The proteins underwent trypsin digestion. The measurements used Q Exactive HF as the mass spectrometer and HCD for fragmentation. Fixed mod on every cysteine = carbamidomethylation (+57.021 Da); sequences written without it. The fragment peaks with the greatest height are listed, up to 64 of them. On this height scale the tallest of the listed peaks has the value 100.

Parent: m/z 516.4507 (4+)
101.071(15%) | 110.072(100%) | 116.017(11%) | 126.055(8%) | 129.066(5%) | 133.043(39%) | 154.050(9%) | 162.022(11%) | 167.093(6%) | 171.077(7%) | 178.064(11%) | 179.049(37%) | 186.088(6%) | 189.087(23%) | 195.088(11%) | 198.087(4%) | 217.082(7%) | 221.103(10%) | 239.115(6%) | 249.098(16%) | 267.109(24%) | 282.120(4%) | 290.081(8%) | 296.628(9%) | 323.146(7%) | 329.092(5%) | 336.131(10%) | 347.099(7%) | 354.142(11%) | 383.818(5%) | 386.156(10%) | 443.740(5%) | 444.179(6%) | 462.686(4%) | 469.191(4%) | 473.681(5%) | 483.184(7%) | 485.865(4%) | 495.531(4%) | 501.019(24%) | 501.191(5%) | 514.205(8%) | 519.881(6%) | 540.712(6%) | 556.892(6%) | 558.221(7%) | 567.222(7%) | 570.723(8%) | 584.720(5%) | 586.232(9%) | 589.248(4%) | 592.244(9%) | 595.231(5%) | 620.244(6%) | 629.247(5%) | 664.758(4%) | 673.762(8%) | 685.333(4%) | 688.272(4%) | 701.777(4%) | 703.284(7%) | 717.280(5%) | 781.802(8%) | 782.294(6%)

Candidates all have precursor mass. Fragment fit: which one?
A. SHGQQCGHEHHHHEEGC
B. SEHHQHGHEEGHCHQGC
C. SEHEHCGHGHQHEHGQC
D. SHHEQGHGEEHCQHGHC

The answer is SEHEHCGHGHQHEHGQC, option C. Match counts for b and y ions: 3 for A, 7 for B, 11 for C and 1 for D.

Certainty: 0.99
Labelled peaks:
101.071 → immonium Q
110.072 → immonium H
133.043 → immonium C(cam)
179.049 → y1
189.087 → a2
217.082 → b2
290.081 → y2-NH3
323.146 → GHQ internal
336.131 → b3-H2O
347.099 → y3-NH3
354.142 → b3
483.184 → b4
501.191 → y4
567.222 → b14+++
584.720 → b10++
586.232 → b15+++
592.244 → a5
620.244 → b5
717.280 → b12++
781.802 → b13++
782.294 → y13-NH3++